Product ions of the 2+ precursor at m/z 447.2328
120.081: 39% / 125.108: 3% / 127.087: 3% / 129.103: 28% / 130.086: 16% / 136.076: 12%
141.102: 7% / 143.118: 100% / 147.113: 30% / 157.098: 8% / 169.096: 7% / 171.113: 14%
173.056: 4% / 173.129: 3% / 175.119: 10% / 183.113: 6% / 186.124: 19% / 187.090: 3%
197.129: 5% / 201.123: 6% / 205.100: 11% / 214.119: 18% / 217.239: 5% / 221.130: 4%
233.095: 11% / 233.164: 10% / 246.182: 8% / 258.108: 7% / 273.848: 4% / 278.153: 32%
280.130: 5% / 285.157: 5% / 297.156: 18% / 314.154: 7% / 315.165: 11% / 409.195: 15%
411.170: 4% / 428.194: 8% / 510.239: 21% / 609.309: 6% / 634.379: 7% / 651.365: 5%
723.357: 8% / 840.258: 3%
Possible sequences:
1. GLNVTMMK: 99%
Molecular formula: C37H68N10O11S2 | Calculated monoisotopic mass: 892.4510 Da | Mass error: +0.0 ppm | Cleavages seen: 6 of 7 | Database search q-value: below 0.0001
What each peak is:
* 147.113 = y(1)
* 278.153 = y(2)
* 409.195 = y(3)
* 510.239 = y(4)
* 609.309 = y(5)
* 723.357 = y(6)
* 171.113 = b(2)
* 285.157 = b(3)
* 129.103 = y(1)-H2O
* 130.086 = y(1)-NH3
* 143.118 = a(2)
* 173.129 = internal VT-CO
* 183.113 = internal VT-H2O
* 186.124 = internal NV-CO
* 201.123 = internal VT
* 205.100 = internal TM-CO
* 214.119 = internal NV
* 233.095 = internal TM
* 297.156 = internal NVT-H2O
* 315.165 = internal NVT

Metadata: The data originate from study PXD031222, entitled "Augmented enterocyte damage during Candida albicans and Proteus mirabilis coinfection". The study's record names Candida albicans and Proteus mirabilis HI4320. The sample: strain: HI4320; medium: KBM cell culture medium; treatment: none (unconditioned medium); time: 5 h. Proteolytic enzyme: trypsin. Instrument used: Q Exactive HF.